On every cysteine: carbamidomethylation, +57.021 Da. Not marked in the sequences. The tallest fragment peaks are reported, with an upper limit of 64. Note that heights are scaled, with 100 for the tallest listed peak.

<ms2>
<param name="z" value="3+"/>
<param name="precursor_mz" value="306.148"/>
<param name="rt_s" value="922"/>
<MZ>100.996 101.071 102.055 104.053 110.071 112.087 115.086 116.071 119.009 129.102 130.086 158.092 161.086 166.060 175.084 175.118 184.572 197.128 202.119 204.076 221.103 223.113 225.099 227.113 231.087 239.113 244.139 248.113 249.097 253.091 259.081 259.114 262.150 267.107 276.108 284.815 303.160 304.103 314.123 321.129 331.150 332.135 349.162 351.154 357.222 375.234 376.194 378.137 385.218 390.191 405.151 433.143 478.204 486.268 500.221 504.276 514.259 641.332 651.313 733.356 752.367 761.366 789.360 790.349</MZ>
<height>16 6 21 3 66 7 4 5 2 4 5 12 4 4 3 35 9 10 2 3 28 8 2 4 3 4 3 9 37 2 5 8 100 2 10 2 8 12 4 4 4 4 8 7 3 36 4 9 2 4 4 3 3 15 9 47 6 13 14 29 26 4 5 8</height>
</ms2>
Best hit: M(ox)QHELSR (very high)
Chemical formula: C36H61N13O13S
Theoretical neutral mass: 915.4233 Da
Share of listed intensity explained: 61%
Cleavages seen: 5 of 6
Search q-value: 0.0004
Measured neutral mass: 915.422 Da
Peak assignments:
101.071	immonium Q
102.055	immonium E
104.053	immonium M
110.071	immonium H
112.087	immonium R-NH3
158.092	y1-NH3
175.118	y1
239.113	int(HE-CO)
244.139	y2-H2O
249.097	int(HE-H2O)
262.150	y2
267.107	int(HE)
284.815	prec-CH4SO+++
349.162	b3-CH4SO
357.222	y3-H2O
375.234	y3
376.194	y6-H2O++
478.204	b4-CH4SO
486.268	y4-H2O
504.276	y4
641.332	y5
752.367	y6-NH3

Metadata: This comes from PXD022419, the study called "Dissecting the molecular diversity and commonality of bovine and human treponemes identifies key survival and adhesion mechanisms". Conditions of this sample: material: cell pellet. Digestion was done with trypsin. Tandem mass spectra were obtained on Q Exactive.